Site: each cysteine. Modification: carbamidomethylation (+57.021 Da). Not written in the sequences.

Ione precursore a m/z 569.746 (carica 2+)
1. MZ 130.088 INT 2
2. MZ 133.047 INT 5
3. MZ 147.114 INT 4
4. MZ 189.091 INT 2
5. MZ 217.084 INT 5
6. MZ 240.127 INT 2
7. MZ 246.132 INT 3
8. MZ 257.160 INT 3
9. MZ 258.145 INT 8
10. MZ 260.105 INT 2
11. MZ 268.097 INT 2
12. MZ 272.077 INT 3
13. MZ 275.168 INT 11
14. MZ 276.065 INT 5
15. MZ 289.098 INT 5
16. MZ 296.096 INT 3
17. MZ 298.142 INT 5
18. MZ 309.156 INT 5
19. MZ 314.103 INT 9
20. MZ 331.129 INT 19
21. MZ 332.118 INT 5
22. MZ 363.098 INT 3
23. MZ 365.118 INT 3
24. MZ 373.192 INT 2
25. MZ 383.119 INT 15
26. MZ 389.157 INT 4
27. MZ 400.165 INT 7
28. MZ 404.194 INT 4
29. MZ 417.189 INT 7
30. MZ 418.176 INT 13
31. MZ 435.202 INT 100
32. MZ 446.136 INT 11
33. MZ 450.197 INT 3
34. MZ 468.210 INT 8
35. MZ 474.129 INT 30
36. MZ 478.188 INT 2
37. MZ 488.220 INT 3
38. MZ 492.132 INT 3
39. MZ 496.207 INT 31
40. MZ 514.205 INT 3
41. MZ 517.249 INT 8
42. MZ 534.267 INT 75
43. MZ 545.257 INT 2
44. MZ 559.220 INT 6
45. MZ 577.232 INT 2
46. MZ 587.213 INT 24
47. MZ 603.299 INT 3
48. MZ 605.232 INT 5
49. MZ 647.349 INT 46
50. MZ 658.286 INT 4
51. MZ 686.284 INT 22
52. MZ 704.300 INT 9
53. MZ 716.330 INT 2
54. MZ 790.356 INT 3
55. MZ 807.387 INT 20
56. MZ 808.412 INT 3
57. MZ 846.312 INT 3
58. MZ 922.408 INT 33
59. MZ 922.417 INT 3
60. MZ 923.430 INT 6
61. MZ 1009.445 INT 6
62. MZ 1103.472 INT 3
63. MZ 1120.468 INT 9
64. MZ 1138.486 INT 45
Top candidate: ESDCLVCQK
Est. probability: 99%
Theoretical neutral mass: 1137.4794 Da
Explained intensity: 79%
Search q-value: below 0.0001
Measured neutral mass: 1137.477 Da
Order taken from the database: none
Marked peaks: 147.11 y1; 275.17 y2; 435.20 y3; 534.27 y4; 647.35 y5; 807.39 y6; 404.19 y6²⁺; 922.41 y7; 1009.45 y8; 217.08 b2; 332.12 b3; 492.13 b4; 605.23 b5; 704.30 b6; 130.09 y1-NH3; 257.16 y2-H2O; 258.15 y2-NH3; 417.19 y3-H2O; 418.18 y3-NH3; 517.25 y4-NH3; 790.36 y6-NH3; 496.21 y8-H2O²⁺; 314.10 b3-H2O; 474.13 b4-H2O; 587.21 b5-H2O; 686.28 b6-H2O; 846.31 b7-H2O; 189.09 a2; 577.23 a5; 1138.49 precursor; 260.11 internal VC; 276.07 internal DC; 289.10 internal CQ; 363.10 internal SDC; 373.19 internal CLV; 488.22 internal DCLV

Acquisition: The proteins were cleaved with trypsin.